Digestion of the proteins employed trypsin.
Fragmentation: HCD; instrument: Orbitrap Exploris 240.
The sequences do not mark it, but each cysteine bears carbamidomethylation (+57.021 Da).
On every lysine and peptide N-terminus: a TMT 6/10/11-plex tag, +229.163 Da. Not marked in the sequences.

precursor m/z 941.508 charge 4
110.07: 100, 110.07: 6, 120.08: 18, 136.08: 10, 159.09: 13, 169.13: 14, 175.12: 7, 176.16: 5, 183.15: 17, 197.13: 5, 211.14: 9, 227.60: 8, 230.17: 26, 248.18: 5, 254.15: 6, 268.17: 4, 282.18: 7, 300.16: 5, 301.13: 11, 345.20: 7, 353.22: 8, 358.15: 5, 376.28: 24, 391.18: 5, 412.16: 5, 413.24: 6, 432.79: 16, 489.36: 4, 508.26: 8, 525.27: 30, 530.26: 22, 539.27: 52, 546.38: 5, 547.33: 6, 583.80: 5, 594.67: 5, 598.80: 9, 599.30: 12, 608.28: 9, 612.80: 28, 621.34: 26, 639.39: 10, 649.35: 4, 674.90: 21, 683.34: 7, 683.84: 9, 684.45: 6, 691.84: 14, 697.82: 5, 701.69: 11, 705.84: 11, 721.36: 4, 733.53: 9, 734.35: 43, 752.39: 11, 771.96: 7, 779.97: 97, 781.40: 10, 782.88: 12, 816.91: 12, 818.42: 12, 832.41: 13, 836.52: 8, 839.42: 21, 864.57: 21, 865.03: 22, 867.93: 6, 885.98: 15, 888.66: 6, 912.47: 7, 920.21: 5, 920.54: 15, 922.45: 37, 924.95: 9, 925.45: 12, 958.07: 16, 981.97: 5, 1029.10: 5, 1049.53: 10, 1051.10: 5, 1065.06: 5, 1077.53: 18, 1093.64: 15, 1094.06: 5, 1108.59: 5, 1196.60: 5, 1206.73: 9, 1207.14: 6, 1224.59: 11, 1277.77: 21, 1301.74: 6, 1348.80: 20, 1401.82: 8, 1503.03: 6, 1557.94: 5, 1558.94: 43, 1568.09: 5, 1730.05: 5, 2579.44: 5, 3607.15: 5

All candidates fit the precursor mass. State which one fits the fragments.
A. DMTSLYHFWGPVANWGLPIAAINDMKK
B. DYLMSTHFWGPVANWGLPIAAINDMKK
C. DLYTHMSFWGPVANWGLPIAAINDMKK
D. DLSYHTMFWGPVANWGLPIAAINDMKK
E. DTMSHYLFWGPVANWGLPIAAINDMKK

B = DYLMSTHFWGPVANWGLPIAAINDMKK. The counts of b and y ions that match are 27 for A, 31 for B, 28 for C, 27 for D and 27 for E.

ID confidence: very high
Fragment annotation:
- 376.28: y1
- 733.53: y2
- 864.57: y3
- 432.79: y3++
- 1093.64: y5
- 547.33: y5++
- 1206.73: y6
- 1277.77: y7
- 639.39: y7++
- 1348.80: y8
- 674.90: y8++
- 1558.94: y10
- 779.97: y10++
- 836.52: y11++
- 865.03: y12++
- 958.07: y13++
- 345.20: b1
- 508.26: b2
- 621.34: b3
- 752.39: b4
- 839.42: b5
- 1077.53: b7
- 539.27: b7++
- 1224.59: b8
- 612.80: b8++
- 705.84: b9++
- 734.35: b10++
- 782.88: b11++
- 832.41: b12++
- 867.93: b13++
- 924.95: b14++
- 922.45: b6-H2O
- 530.26: b7-H2O++
- 1049.53: a7
- 1196.60: a8
- 169.13: int(PV-CO)
- 183.15: int(LP-CO)
- 197.13: int(PV)
- 211.14: int(LP)
- 254.15: int(GPV)
- 268.17: int(PVA)
- 282.18: int(PIA)
- 301.13: int(NW)
- 353.22: int(PIAA)
- 358.15: int(NWG)
- 391.18: int(FWG)
- 110.07: Imm-H
- 120.08: Imm-F
- 136.08: Imm-Y
- 159.09: Imm-W
- 230.17: whole tag
- 925.45: b14++ M+1